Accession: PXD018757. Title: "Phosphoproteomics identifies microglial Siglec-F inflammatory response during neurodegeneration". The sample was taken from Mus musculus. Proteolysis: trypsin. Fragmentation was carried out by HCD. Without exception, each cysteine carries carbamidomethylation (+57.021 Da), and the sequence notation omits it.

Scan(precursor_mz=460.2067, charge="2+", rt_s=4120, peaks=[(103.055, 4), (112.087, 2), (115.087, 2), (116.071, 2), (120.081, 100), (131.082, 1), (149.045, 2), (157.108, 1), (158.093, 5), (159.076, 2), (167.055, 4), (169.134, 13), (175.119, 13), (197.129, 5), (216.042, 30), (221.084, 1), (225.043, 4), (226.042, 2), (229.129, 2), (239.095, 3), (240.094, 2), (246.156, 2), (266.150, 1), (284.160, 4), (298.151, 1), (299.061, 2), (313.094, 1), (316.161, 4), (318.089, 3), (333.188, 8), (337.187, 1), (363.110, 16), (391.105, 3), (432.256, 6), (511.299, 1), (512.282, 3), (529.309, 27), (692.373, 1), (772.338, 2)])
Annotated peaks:
m/z 175.119: y1 +R
m/z 246.156: y2 +A
m/z 333.188: y3 +S
m/z 432.256: y4 +V
m/z 529.309: y5 +P
m/z 772.338: y6 +Y[Phospho]
m/z 391.105: b2 +FY[Phospho]
m/z 157.108: y1-H2O
m/z 158.093: y1-NH3
m/z 229.129: y2-NH3
m/z 316.161: y3-NH3
m/z 511.299: y5-H2O
m/z 512.282: y5-NH3
m/z 363.110: a2
m/z 131.082: internal SA-CO
m/z 159.076: internal SA
m/z 169.134: internal PV-CO
m/z 197.129: internal PV
m/z 266.150: internal PVS-H2O
m/z 284.160: internal PVS
m/z 112.087: immonium R-NH3
m/z 120.081: immonium F
m/z 216.042: immonium Y(ph)
Top hit: FY[Phospho]PVSAR (99%)
Theoretical neutral mass: 918.4001 Da
Precursor mass error: -1.3 ppm
Cleavages seen: 6 of 6
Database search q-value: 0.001
Source protein: V-type proton ATPase subunit S1 (Atp6ap1, Q9R1Q9)
Protein's organism: Mus musculus
Stretches of unproven order: none